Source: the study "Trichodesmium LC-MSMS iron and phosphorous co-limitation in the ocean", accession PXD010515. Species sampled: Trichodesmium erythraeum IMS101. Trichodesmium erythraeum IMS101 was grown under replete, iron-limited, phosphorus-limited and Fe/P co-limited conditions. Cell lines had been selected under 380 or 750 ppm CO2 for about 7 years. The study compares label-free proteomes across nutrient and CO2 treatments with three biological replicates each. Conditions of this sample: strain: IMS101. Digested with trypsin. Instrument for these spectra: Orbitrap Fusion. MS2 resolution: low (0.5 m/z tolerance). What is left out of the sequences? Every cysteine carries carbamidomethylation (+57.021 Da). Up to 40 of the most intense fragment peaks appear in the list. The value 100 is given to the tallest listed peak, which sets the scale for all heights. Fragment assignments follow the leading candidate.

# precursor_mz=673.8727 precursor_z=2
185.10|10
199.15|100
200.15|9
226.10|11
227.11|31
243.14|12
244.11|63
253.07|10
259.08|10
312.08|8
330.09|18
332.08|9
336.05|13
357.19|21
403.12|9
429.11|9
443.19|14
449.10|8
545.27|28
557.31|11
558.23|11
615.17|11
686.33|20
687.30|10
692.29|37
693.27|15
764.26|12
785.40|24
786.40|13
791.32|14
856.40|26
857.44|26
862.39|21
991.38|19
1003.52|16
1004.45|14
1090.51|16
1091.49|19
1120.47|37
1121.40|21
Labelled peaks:
244.11	y2
357.19	y3
545.27	y5
692.29	y6
791.32	y7
862.39	y8
991.38	y9
1120.47	y10
227.11	b2
226.10	y2-H2O
199.15	a2
693.27	y6 M+1
1121.40	y10 M+1
Plausible peptides:
1. IIEEAVFGMLPK, probability 99%
PTMs: none; Precursor mass error: -0.5 ppm; Bond coverage: 8 of 11; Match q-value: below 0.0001; Source protein: Large ribosomal subunit protein uL13 (rplM, Q110D4); Protein's organism: Trichodesmium erythraeum